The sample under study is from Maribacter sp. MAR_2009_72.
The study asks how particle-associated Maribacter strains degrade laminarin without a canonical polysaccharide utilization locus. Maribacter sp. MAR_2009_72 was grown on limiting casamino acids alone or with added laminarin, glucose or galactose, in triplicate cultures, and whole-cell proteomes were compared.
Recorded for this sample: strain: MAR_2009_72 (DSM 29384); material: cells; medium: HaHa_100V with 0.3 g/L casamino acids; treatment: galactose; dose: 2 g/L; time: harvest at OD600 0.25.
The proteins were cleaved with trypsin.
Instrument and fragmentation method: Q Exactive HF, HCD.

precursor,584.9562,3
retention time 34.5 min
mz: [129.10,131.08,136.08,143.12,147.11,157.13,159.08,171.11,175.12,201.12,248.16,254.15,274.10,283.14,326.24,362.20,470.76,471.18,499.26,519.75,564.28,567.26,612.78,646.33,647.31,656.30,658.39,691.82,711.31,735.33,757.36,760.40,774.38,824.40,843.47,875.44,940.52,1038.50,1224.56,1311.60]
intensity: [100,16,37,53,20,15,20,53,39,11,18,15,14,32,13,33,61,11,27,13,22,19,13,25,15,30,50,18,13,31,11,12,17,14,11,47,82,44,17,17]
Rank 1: VAISASGEYTQFHGGTK
Confidence in the match: very strong, 99%
Elemental formula: C77H117N21O26
Precursor mass error: -0.6 ppm
Share of listed intensity explained: 62%
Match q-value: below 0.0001
Measured neutral mass: 1751.847 Da
Explained peaks: 147.11 y1 | 248.16 y2 | 362.20 y4 | 499.26 y5 | 646.33 y6 | 774.38 y7 | 875.44 y8 | 1038.50 y9 | 519.75 y9^2+ | 1224.56 y11 | 612.78 y11^2+ | 1311.60 y12 | 656.30 y12^2+ | 691.82 y13^2+ | 735.33 y14^2+ | 171.11 b2 | 129.10 y1-H2O | 757.36 y7-NH3 | 143.12 a2 | 131.08 int(SA-CO) | 159.08 int(SA) | 201.12 int(IS) | 274.10 int(SGE) | 136.08 immonium Y